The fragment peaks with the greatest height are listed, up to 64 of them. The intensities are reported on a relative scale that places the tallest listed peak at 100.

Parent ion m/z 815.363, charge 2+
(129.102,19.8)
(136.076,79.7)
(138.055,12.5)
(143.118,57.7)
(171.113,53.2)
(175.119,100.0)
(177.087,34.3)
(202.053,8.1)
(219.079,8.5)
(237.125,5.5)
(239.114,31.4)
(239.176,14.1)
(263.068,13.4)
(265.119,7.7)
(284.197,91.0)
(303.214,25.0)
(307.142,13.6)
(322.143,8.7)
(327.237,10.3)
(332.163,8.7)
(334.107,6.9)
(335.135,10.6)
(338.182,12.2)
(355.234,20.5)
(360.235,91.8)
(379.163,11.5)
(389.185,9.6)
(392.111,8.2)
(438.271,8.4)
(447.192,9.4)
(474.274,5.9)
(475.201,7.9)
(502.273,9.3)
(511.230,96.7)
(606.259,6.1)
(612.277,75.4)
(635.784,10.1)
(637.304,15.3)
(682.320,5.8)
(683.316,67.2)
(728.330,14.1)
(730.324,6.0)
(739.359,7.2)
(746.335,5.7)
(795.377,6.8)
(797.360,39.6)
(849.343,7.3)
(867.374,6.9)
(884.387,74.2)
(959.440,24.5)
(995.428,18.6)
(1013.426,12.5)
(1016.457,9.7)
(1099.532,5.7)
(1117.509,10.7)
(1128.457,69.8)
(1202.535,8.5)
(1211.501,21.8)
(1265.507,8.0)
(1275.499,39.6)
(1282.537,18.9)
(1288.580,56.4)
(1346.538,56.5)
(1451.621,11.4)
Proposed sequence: GILAM[+15.9949]DESNATC[+47.9847]GKR [0.90]
PTMs: oxidation on M5 and trioxidation on C12
Explained intensity: 70%
Backbone bonds with an ion: 13 of 14
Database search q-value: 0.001
Precursor neutral mass: 1628.711 Da
Interpreted peaks:
143.118	a2
171.113	b2
175.119	y1
219.079	int. AM[+15.9949]
263.068	int. M[+15.9949]D
284.197	b3
303.214	y2
327.237	a4
332.163	int. LAM[+15.9949]
334.107	int. AM[+15.9949]D
355.234	b4
360.235	y3
392.111	int. M[+15.9949]DE
438.271	b5-CH4SO
447.192	int. LAM[+15.9949]D
474.274	a5
502.273	b5
511.230	y4
612.277	y5
683.316	y6
728.330	b7-H2O
746.335	b7
797.360	y7
867.374	y8-NH3
884.387	y8
995.428	y9-H2O
1013.426	y9
1128.457	y10
1211.501	y11-CH4SO
1275.499	y11
1282.537	y12-CH4SO
1346.538	y12

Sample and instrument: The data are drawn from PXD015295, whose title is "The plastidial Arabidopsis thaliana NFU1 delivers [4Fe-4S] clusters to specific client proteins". Organism of origin: Arabidopsis thaliana. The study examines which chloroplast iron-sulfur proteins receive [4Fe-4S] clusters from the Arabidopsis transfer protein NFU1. Recorded for this sample: material: seedlings; time: 14 days; extract: anti-GFP co-immunoprecipitate. Protease used: trypsin. The peptides were measured on Q Exactive. Peaks come from MaxQuant's processed lists, in which most multiply charged fragments are given as 1+.